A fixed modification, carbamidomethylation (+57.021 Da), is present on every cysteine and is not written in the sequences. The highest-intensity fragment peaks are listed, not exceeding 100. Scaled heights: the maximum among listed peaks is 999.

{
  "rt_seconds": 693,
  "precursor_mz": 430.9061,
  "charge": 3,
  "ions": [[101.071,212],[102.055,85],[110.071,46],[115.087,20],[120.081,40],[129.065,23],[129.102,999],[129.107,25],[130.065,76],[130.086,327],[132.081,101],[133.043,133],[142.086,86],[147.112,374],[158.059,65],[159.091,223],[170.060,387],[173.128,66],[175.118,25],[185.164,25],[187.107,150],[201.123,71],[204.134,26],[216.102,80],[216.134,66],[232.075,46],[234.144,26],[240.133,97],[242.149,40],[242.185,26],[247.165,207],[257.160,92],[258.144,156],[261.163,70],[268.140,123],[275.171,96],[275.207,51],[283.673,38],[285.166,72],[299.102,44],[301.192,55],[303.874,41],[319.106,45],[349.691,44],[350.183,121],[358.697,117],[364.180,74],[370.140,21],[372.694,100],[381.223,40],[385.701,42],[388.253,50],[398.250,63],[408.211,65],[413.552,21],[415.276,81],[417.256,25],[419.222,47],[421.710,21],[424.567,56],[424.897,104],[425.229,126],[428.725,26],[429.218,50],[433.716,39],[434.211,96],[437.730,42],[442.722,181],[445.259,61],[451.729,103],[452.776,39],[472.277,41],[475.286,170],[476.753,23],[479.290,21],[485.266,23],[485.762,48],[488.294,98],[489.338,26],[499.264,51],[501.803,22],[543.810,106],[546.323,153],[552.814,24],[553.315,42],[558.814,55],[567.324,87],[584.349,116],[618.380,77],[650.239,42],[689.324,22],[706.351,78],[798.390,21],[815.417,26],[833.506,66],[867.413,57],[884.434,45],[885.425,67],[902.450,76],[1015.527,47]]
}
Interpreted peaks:
  147.112 y1 +K
  275.207 y2 +K
  489.338 y4 +TI
  618.380 y5 +E
  833.506 y7 +SK
  417.256 y7²⁺
  452.776 y8²⁺ +A
  488.294 y9²⁺ +A
  552.814 y10²⁺ +E
  129.102 y1-H2O
  130.086 y1-NH3
  479.290 y9-H2O²⁺
  543.810 y10-H2O²⁺
  425.229 prec-NH3³⁺
  472.277 int. KETI
  102.055 Imm-E
  159.091 Imm-W
Interpretation: WEAASKETIKK
Certainty: confident, 99%
Lower-ranked matches: n/a
Explained intensity: 31% | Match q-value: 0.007 | From protein: E3 ubiquitin-protein ligase parkin (PRKN, O60260) | Precursor neutral mass: 1289.696 Da

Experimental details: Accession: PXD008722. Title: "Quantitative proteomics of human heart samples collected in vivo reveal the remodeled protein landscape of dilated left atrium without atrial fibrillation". Sampled organism(s): Homo sapiens. Recorded for this sample: material: right atrium biopsy; clinical group: mitral valve regurgitation; fraction: 12. The proteins had been digested by trypsin. Spectra were acquired by HCD fragmentation; the instrument was Q Exactive.